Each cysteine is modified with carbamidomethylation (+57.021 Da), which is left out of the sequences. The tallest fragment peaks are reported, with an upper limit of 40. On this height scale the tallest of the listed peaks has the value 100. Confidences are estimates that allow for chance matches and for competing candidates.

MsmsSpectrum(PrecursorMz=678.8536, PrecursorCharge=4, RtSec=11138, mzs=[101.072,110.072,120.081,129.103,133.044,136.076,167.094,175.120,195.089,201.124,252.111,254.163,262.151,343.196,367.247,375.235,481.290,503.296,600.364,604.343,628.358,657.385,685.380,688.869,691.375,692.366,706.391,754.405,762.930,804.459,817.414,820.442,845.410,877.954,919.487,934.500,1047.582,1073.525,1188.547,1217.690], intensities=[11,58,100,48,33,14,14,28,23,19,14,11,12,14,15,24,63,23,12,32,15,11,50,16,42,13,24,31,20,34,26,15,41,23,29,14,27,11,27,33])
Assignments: 175.120 (y1); 262.151 (y2); 375.235 (y3); 503.296 (y4); 604.343 (y5); 691.375 (y6); 804.459 (y7); 919.487 (y8); 1047.582 (y9); 1217.690 (y11); 706.391 (y13^2); 762.930 (y14^2); 820.442 (y15^2); 877.954 (y16^2); 934.500 (y17^2); 254.163 (b2); 367.247 (b3); 481.290 (b4); 628.358 (b5); 685.380 (b6); 343.196 (b6^2); 845.410 (b7); 1073.525 (b9); 1188.547 (b10); 600.364 (a5); 657.385 (a6); 817.414 (a7); 167.094 (int. GH-28); 195.089 (int. GH); 201.124 (int. LS); 252.111 (int. GHG); 101.072 (immonium Q); 110.072 (immonium H); 120.081 (immonium F); 133.044 (immonium C(cam))
Matches:
1. RPLNFGCLDDIGHGIKDLSTQLSR: 99%
Elemental formula: C116H190N36O37S
From protein: ABI gene family member 3 (ABI3, Q9P2A4)
Protein positions: 139-162
Measured neutral mass: 2711.385 Da
Order not shown by the fragments: R1-P2, G12-H13, G14-I15

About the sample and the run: In terms of species, the sample is from Homo sapiens. Experimental condition: material: peripheral blood mononuclear cells; treatment: inflammatory stimulation; extract: cytoplasmic protein fraction; method: Q Exactive, shotgun LC-MS/MS. Protein digestion was performed with trypsin. Fragmented by HCD.